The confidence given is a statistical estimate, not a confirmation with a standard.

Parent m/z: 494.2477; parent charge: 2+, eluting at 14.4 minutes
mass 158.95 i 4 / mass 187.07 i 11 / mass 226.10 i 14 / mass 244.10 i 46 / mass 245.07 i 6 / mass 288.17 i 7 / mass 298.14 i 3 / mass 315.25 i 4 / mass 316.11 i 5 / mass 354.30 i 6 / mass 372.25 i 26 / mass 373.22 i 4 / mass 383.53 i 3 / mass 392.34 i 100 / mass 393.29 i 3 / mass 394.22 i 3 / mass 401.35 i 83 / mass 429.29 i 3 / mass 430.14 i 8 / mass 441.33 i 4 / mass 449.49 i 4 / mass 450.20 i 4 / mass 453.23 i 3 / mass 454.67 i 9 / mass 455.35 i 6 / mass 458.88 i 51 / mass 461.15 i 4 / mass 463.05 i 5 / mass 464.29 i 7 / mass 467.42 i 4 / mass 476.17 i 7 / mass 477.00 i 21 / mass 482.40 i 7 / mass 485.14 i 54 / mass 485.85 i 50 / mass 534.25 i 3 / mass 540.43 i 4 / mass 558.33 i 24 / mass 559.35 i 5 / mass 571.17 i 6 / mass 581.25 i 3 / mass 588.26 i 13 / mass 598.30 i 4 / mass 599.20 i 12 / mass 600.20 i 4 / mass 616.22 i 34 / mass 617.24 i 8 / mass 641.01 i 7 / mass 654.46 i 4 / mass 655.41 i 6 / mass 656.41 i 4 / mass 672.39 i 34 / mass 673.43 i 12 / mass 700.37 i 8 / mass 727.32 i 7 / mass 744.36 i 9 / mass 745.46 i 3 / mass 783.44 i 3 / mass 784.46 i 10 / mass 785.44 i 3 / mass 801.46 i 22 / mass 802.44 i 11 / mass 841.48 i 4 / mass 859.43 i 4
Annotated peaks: 392.34 (y6-H2O²⁺), 401.35 (y6²⁺), 485.14 (parent-H2O²⁺), 458.88 (y7²⁺), 244.10 (y2), 616.22 (b5), 672.39 (y5), 372.25 (y3), 558.33 (y4), 801.46 (y6), 226.10 (y2-H2O), 588.26 (a5), 599.20 (b5-NH3), 673.43 (y5 13C), 187.07 (b2), 802.44 (y6 13C), 784.46 (y6-NH3), 744.36 (b6), 430.14 (b4), 617.24 (b5 13C), 288.17 (a3), 727.32 (b6-NH3), 655.41 (y5-NH3), 354.30 (y3-H2O), 316.11 (b3), 559.35 (y4 13C), 373.22 (y3 13C), 841.48 (b7), 600.20 (b5-NH3 13C), 598.30 (b5-H2O), 785.44 (y6-NH3 13C), 783.44 (y6-H2O), 745.46 (b6 13C), 298.14 (b3-H2O)
Peptide: ADENWKPK (confident, 99%)
Mods: none
Molecular formula: C44H66N12O14
Mass error: -1.3 ppm
Intensity explained: 76%
Bond coverage: 7 of 7
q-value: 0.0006
Precursor neutral mass: 986.481 Da
Residues the ladder does not order: none

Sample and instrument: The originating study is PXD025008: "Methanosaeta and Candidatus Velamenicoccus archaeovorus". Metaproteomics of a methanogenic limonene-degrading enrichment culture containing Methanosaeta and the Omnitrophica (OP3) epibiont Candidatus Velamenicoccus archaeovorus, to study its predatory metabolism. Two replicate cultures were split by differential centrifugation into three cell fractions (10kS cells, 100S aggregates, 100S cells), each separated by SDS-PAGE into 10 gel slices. Experimental condition: run type: fraction series; organism: Methanosaeta and Candidatus Velamenicoccus archaeovorus (enrichment culture); material: cells; medium: methanogenic medium with limonene as carbon source; fraction: gel slice 10. The protease here was trypsin. Note that the data were acquired on LTQ Orbitrap Velos with CID fragmentation. Fragment tolerance: 0.5 m/z.